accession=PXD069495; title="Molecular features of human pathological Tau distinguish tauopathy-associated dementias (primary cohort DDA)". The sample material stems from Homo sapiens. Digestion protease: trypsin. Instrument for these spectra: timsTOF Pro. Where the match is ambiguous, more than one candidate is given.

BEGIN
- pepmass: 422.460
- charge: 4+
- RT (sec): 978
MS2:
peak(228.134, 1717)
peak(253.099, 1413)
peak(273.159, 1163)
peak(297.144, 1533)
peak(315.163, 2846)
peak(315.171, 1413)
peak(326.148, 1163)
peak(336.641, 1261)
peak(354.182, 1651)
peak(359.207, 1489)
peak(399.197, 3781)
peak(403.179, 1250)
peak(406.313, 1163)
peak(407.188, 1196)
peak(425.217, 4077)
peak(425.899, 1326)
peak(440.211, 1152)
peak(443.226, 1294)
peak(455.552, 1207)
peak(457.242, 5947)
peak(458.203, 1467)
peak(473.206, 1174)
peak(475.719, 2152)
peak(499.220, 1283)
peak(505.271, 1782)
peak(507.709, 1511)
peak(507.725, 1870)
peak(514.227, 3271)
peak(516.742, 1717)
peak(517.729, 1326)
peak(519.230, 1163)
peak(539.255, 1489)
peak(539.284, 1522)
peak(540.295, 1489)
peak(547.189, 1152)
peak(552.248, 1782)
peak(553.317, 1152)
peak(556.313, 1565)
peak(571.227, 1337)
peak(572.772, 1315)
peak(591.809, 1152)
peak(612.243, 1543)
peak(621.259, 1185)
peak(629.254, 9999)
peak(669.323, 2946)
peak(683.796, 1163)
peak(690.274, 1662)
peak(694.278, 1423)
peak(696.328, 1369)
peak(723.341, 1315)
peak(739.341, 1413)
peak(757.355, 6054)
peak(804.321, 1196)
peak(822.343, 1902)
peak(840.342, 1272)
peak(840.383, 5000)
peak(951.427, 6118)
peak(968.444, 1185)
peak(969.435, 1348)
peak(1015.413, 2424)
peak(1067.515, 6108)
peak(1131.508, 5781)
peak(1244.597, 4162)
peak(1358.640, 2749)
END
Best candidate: VAASNIVQM[Oxidation]KDDHDK [0.99]
Molecular formula: C69H115N21O26S | Backbone bonds with an ion: 8 of 14 | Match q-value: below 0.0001 | Species: Homo sapiens | Observed mass: 1685.811 Da | Residues the ladder does not order: V1-A3, V7-M9, H13-K15
Peak annotations: 399.20 [y3], 425.22 [b5-H2O], 443.23 [b5], 507.73 [y8-H2O^2], 514.23 [y4], 539.28 [b6-NH3], 556.31 [b6], 629.25 [y5], 723.34 [y12^2], 739.34 [y6-H2O], 757.36 [y6], 840.38 [y7-CH4SO], 968.44 [y8-CH4SO], 1015.41 [y8-NH3], 1067.52 [y9-CH4SO], 1131.51 [y9], 1244.60 [y10], 1358.64 [y11]